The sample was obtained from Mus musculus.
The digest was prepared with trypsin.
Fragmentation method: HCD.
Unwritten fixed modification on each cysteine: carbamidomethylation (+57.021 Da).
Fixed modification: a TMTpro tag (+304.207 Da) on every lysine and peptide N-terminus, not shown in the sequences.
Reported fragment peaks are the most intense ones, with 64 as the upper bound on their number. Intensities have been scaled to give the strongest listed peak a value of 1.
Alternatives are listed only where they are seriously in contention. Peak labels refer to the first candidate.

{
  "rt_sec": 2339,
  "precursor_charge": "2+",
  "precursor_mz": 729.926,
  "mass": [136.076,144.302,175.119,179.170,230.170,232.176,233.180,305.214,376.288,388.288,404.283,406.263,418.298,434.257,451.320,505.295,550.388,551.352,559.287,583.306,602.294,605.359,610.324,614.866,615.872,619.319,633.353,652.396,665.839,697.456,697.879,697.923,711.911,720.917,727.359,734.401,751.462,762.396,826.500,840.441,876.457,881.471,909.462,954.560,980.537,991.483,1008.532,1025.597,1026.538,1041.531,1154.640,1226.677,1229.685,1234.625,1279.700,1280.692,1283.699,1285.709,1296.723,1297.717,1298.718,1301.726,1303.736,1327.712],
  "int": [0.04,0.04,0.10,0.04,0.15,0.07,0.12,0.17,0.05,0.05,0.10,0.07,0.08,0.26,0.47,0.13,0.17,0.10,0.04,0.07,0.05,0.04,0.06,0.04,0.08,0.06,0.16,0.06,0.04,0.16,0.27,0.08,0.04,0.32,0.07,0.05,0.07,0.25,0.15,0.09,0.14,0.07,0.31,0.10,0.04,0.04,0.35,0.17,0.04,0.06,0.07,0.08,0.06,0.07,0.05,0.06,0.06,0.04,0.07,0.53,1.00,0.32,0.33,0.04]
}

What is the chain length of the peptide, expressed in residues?
7 residues in total.

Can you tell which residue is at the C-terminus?
Lysine (K)

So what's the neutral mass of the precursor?
1457.837 Da, the result of (m/z minus 1.00728) times 2.

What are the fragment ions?
451.320 -> y1 | 550.388 -> y2 | 697.456 -> y3 | 826.500 -> y4 | 954.560 -> y5 | 1025.597 -> y6 | 434.257 -> b1 | 505.295 -> b2 | 633.353 -> b3 | 762.396 -> b4 | 909.462 -> b5 | 1008.532 -> b6 | 406.263 -> a1 | 605.359 -> a3 | 734.401 -> a4 | 881.471 -> a5 | 980.537 -> a6 | 720.917 -> p-H2O^2 | 305.214 -> intact tag

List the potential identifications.
EAQEFVK
Match probability: 99%

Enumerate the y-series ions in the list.
y1, y2, y3, y4, y5 and y6.

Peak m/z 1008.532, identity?
The m/z 1008.532 peak is b6, meaning the first 6 residues (EAQEFV), charge 1+.